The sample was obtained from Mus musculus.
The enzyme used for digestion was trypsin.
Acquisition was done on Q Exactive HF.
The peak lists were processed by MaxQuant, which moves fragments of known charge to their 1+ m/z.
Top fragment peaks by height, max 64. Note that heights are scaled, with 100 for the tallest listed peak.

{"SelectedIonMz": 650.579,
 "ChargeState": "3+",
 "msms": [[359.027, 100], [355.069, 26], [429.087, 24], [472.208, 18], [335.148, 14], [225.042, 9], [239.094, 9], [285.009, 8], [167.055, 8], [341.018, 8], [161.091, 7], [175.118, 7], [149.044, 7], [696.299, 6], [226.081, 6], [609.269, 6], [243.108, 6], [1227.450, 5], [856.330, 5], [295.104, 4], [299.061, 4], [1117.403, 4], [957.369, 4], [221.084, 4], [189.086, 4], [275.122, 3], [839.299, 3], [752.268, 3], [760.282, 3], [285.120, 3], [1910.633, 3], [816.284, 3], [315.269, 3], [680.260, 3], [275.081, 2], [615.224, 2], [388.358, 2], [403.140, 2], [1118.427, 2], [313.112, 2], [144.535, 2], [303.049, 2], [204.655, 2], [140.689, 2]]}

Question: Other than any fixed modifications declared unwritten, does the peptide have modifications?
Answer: Yes (carbamidomethylation on C5, carbamidomethylation on C8, carbamidomethylation on C10 and carbamidomethylation on C14).

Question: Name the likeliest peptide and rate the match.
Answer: TSNQC(cam)NQC(cam)TC(cam)SHHC(cam)R, probability 0.99

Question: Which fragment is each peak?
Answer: y(3) (472.208), y(2) (335.148), a(2) (161.091), y(1) (175.118), y(5) (696.299), y(4) (609.269), y(9)-H2O (1227.450), y(6) (856.330), y(8) (1117.403), y(7) (957.369), b(2) (189.086), y(6)-NH3 (839.299), y(11)²⁺ (760.282), b(3)-H2O (285.120), b(7)-NH3 (816.284), y(10)²⁺ (680.260), int(NQC(cam)) (403.140)

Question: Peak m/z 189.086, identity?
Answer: Peak at m/z 189.086, assigned b(2): the first 2 residues (TS), charge 1+.

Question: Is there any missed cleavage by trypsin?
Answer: Missed sites: 0.

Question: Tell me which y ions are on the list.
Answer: y1, y2, y3, y4, y5, y6, y7, y8, y10 and y11.